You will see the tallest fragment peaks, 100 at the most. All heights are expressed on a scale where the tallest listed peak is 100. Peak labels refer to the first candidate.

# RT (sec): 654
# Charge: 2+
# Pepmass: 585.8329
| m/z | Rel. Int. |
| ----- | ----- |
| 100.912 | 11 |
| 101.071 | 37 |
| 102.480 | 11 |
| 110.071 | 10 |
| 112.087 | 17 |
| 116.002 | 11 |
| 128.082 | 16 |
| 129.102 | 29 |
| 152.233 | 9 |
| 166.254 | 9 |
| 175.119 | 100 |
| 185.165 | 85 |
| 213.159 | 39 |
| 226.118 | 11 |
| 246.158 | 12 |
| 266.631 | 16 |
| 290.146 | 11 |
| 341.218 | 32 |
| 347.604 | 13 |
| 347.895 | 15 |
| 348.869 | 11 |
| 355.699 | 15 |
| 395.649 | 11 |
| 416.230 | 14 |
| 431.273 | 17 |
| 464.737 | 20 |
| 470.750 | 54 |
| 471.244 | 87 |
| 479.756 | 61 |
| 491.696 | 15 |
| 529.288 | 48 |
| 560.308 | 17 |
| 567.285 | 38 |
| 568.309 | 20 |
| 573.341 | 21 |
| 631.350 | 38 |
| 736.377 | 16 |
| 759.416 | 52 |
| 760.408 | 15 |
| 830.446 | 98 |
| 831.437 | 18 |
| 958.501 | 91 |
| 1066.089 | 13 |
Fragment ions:
* 175.119 = y(1) +R
* 431.273 = y(3) +QK
* 560.308 = y(4) +E
* 631.350 = y(5) +A
* 759.416 = y(6) +Q
* 830.446 = y(7) +A
* 958.501 = y(8) +Q
* 479.756 = y(8)^2
* 529.288 = y(9)^2 +V
* 213.159 = b(2) +LV
* 341.218 = b(3) +Q
* 470.750 = y(8)-H2O^2
* 471.244 = y(8)-NH3^2
* 185.165 = a(2)
* 101.071 = Imm-Q
* 112.087 = Imm-R-NH3
Leading candidate: LVQAQAEQKR
Est. probability: 99%
PTMs: none
Formula: C49H87N17O16
Intensity explained: 68%
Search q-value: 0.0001
Precursor neutral mass: 1169.651 Da
Order not fixed by the main ion series: Q8-K9

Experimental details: Sample: Marchantia polymorpha. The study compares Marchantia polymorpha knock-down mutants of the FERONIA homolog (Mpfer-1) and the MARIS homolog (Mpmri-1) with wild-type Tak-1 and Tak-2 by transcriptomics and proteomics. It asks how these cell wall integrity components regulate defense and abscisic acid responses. The sample: run type: fraction series; material: thallus with rhizoids; pooled conditions: Tak-1, Tak-2, Mpfer-1, Mpmri-1; extract: strong cation exchange fractionation; fraction: SCX fraction 8. The proteins were cleaved with trypsin. Acquisition: HCD on Q Exactive Plus.